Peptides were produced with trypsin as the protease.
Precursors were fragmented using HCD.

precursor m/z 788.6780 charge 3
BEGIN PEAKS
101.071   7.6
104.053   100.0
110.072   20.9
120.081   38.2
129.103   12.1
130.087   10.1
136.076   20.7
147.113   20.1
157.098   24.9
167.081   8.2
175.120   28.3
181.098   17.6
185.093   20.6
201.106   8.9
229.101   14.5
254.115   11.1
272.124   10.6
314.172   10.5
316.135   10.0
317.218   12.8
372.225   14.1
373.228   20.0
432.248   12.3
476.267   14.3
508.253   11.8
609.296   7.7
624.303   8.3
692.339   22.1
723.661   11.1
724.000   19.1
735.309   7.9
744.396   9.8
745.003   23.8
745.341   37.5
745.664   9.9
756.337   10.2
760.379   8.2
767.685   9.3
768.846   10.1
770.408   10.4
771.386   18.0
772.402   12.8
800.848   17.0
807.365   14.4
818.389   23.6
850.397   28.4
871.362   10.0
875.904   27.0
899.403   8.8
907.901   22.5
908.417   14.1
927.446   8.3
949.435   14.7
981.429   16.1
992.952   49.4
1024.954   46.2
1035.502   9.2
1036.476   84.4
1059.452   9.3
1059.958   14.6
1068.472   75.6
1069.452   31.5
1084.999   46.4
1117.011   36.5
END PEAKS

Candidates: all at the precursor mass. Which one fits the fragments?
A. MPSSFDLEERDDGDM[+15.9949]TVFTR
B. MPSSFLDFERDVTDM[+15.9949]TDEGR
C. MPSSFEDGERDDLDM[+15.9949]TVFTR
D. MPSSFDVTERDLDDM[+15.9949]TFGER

D.

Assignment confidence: 99%
Peak labels: 104.053 = imm(M), 1068.472 = y18^2, 992.952 = y17-CH4SO^2, 1084.999 = y19-CH4SO^2, 1024.954 = y17^2, 120.081 = imm(F), 745.341 = y19^3 isotope, 1117.011 = y19^2, 850.397 = y14^2, 175.120 = y1, 875.904 = y15-CH4SO^2, 745.003 = y19^3, 818.389 = y14-CH4SO^2, 907.901 = y15^2, 692.339 = y6-CH4SO, 181.098 = y3^2, 800.848 = y13^2, 981.429 = y16^2, 949.435 = y16-CH4SO^2, 1059.958 = y18-NH3^2, 229.101 = b2, 807.365 = y7-CH4SO, 508.253 = y4, 254.115 = int PSS-H2O, 272.124 = int PSS, 756.337 = y6, 871.362 = y7, 316.135 = b3, 1059.452 = y18-H2O^2, 201.106 = a2, 609.296 = y5